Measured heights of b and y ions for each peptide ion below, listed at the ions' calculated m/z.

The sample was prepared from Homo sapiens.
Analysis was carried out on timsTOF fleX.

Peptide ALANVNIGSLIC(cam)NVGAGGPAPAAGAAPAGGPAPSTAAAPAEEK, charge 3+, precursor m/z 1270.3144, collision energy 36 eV
370.208;600 b4
405.198;600 y3
469.277;531 b5
573.288;1000 y5
583.320;275 b6
620.314;475 y13 2+
644.325;337 y6
648.825;531 y14 2+
677.336;481 y15 2+
696.404;288 b7
715.362;631 y7
761.381;612 y17 2+
786.399;169 y8
796.899;363 y18 2+
840.457;350 b9
860.929;350 y20 2+
953.541;144 b10
980.492;475 y23 2+
1066.625;406 b11
1071.532;262 y11
1093.048;475 y26 2+
1121.559;406 y27 2+
1185.588;394 y29 2+
1235.122;331 y30 2+
1239.622;200 y13
1296.643;62 y14
1372.159;538 y32 2+
1439.767;169 b14
1485.243;450 y34 2+
1521.754;331 y17
1557.270;275 y36 2+
1567.826;131 b16

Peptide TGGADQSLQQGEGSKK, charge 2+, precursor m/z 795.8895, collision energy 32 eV
402.162;763 b5
530.221;263 b6
605.325;592 y6
733.384;1000 y7
1189.617;579 y11

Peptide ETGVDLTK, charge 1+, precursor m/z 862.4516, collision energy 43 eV
361.245;693 y3
476.271;1000 y4
502.214;588 b5
575.340;562 y5
615.298;509 b6
632.361;772 y6
716.346;474 b7
733.409;491 y7

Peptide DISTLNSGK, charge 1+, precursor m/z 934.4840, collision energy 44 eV
229.118;253 b2
291.166;940 y3
405.209;723 y4
417.198;807 b4
518.293;735 y5
530.282;687 b5
619.341;1000 y6
644.325;446 b6
706.373;759 y7
731.357;578 b7